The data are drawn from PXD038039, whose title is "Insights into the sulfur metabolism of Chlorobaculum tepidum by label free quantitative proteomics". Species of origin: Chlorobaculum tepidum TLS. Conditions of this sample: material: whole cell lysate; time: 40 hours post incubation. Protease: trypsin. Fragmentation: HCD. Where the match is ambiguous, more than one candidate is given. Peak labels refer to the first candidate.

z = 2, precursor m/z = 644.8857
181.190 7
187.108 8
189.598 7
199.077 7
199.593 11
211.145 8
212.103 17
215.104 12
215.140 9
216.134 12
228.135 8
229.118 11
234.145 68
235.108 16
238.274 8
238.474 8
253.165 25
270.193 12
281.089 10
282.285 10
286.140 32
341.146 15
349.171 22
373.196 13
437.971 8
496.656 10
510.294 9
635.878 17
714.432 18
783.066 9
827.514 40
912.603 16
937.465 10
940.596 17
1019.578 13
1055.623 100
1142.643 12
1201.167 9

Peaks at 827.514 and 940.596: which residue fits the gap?
For a gap of 113.082, the match is leucine or isoleucine (L/I), with residue mass 113.084.

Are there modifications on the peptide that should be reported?
No modification to report.

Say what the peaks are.
y2 (234.145), y3 (349.171), y9 (1019.578), y9^2 (510.294), b2 (270.193), b6 (714.432), b7 (827.514), b8 (940.596), b9 (1055.623), y2-H2O (216.134), b2-NH3 (253.165), a8 (912.603), precursor-H2O^2 (635.878), int PL (211.145), int ID (229.118), int FS (235.108)

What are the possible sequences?
LRPLFSLIDSK - confident

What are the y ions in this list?
y2, y3 and y9.

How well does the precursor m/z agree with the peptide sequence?
We calculate m/z 644.8848, so the error is +1.4 ppm.

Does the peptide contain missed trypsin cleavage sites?
It has none.

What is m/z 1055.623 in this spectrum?
m/z 1055.623 is due to b9, that is, the first 9 residues (LRPLFSLID), charge 1+.